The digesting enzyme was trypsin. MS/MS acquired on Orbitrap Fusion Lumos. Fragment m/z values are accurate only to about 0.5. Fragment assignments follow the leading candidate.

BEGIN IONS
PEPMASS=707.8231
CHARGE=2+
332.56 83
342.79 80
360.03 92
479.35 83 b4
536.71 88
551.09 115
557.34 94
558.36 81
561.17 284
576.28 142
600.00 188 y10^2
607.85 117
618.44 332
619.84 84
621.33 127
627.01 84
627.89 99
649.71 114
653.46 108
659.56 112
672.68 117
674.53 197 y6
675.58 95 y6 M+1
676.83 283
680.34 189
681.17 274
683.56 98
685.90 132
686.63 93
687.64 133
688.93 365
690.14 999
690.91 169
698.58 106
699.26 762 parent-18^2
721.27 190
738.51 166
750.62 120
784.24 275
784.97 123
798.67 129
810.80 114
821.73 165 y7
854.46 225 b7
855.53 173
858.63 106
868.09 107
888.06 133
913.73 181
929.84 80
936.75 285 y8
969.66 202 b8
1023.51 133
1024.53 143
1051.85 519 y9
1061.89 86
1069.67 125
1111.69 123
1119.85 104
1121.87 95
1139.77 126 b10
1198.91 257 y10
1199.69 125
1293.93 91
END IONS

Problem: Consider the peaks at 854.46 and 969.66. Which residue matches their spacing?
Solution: Delta = 115.20; match: aspartate (D) (residue mass 115.03).

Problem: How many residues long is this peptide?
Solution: Number of residues: 12.

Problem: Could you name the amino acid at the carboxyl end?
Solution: K, lysine.

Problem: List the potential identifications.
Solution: {"DTFDDFLDAVEK": "99%"}

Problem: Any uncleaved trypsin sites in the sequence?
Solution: There are none.